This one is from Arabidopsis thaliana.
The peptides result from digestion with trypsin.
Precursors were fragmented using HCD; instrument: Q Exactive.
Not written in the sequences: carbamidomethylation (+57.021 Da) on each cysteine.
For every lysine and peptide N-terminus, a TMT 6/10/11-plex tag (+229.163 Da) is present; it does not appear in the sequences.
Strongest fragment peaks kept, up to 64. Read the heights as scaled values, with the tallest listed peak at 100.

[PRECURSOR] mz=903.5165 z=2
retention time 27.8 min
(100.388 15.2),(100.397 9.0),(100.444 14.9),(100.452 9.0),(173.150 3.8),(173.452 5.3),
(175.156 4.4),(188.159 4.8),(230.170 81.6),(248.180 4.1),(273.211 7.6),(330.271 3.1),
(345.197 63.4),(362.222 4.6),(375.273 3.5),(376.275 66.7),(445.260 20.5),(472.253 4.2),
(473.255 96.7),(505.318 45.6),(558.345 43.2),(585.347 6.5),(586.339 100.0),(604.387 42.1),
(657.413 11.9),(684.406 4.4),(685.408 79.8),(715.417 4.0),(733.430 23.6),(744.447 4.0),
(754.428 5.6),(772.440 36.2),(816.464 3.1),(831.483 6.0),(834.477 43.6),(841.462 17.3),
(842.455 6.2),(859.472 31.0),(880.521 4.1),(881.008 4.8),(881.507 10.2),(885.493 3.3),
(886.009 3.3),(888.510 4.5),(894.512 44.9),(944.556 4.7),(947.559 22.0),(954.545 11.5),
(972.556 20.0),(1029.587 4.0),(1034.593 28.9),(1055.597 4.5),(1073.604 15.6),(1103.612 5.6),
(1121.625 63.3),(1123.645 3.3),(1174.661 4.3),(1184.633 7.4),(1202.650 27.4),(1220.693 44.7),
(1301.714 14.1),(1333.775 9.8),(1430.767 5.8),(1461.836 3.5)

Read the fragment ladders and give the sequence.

With m/z 903.5165 and charge 2+, the precursor has a neutral mass of 1805.018 Da.

With water plus a proton (19.018) as the starting point, the y ladder from the C-terminus reads:
y1 376.275: +357.257 = K(+229.16)
y2 505.318: +129.043 = E
y3 604.387: +99.069 = V
y4 733.430: +129.043 = E
y5 834.477: +101.047 = T
y6 947.559: +113.082 = L/I
y7 1034.593: +87.034 = S
y8 1121.625: +87.032 = S
y9 1220.693: +99.068 = V
y10 1333.775: +113.082 = L/I
y11 1461.836: +128.061 = Q
Going from the last y ion to the whole peptide (MH+): 344.19 = D with the terminal +229.16

We read the b series from the N-terminus, starting from a proton (1.007):
b1 345.197: +344.190 = D with the terminal +229.16
b2 473.255: +128.058 = Q
b3 586.339: +113.084 = L/I
b4 685.408: +99.069 = V
b5 772.440: +87.032 = S
b6 859.472: +87.032 = S
b7 972.556: +113.084 = L/I
b8 1073.604: +101.048 = T
b9 1202.650: +129.046 = E
b10 1301.714: +99.064 = V
b11 1430.767: +129.053 = E
Gap from the last b ion to MH+ - H2O: 357.25 = K(+229.16)

Result: DQIVSSLTEVEK, 1805.019 Da (calculated). The steps do not tell L from I, so the letters chosen there are not shown by the ladders.

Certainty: secure
Interpreted peaks:
ion	m/z
b_3+	586.339
b_2+	473.255
whole tag	230.170
b_4+	685.408
y_1+	376.275
b_1+	345.197
y_8+	1121.625
y_2+	505.318
parent-H2O++	894.512
y_9+	1220.693
y_5+	834.477
a_3+	558.345
y_3+	604.387
b_5+	772.440
b_6+	859.472
y_7+	1034.593
b_9+	1202.650
y_4+	733.430
y_6+	947.559
a_2+	445.260
b_7+	972.556
b_6-H2O+	841.462
b_8+	1073.604
b_10+	1301.714
a_4+	657.413
b_7-H2O+	954.545
y_10+	1333.775
b_9-H2O+	1184.633
a_6+	831.483
b_11+	1430.767
b_5-H2O+	754.428
y_8-H2O+	1103.612
a_7+	944.556
b_8-H2O+	1055.597
a_5+	744.447
y_4-H2O+	715.417
y_11+	1461.836
y_5-H2O+	816.464